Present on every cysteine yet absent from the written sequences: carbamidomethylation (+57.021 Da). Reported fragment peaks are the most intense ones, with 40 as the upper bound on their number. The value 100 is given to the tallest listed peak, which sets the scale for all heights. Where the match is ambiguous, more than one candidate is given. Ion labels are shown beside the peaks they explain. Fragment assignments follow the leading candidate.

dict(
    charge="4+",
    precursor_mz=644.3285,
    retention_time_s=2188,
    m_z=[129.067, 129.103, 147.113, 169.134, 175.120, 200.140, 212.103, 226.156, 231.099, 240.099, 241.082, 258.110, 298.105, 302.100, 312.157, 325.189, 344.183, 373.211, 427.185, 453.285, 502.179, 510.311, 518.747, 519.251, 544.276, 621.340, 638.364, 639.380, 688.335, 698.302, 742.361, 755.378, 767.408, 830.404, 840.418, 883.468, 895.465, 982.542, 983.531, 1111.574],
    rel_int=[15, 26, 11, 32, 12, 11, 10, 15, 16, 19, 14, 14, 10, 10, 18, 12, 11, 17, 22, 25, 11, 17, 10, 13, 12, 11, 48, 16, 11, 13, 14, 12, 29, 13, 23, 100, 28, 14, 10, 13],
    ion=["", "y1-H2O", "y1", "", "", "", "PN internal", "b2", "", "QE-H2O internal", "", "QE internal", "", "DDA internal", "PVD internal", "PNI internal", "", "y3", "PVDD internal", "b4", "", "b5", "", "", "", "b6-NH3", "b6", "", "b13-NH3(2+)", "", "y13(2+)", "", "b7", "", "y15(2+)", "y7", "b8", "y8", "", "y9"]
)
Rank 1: KPNIGQEQPVDDAAEVPQREPEK (confidence 99%)
Modifications: none | Chemical formula: C109H176N32O40 | Monoisotopic mass: 2573.2722 Da | Error: +4.9 ppm | Species: Homo sapiens | Measured neutral mass: 2573.285 Da

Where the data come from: The analysed material came from Homo sapiens. Spectra were acquired by HCD fragmentation.